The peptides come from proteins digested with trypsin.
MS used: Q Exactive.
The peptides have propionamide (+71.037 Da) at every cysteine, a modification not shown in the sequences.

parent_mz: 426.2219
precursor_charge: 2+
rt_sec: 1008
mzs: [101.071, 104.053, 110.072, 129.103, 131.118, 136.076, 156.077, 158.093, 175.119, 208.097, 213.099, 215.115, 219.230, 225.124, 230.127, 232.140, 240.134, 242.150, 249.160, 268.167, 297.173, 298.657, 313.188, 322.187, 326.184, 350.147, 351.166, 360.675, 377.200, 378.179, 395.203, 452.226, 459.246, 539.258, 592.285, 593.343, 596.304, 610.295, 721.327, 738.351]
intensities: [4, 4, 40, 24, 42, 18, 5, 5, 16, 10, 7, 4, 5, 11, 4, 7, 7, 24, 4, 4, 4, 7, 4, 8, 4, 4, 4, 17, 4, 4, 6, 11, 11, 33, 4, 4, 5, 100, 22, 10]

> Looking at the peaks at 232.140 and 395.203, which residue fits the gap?
The interval measures 163.063 and matches tyrosine (Y), residue mass 163.063.

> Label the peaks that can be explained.
m/z 101.071: immonium Q
m/z 136.076: immonium Y
m/z 158.093: y1-NH3
m/z 175.119: y1
m/z 215.115: y2-NH3
m/z 225.124: b2-NH3
m/z 232.140: y2
m/z 242.150: b2
m/z 313.188: b3
m/z 360.675: y7-H2O^2
m/z 378.179: y3-NH3
m/z 395.203: y3
m/z 452.226: y4
m/z 539.258: y5
m/z 592.285: y6-H2O
m/z 610.295: y6
m/z 721.327: y7-NH3
m/z 738.351: y7

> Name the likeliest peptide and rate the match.
LQASGYGR (99%)

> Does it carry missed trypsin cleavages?
Count: 0.

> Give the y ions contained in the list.
y1, y2, y3, y4, y5, y6 and y7.

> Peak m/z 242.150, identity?
What appears at m/z 242.150 is b2, namely the first 2 residues (LQ), charge 1+.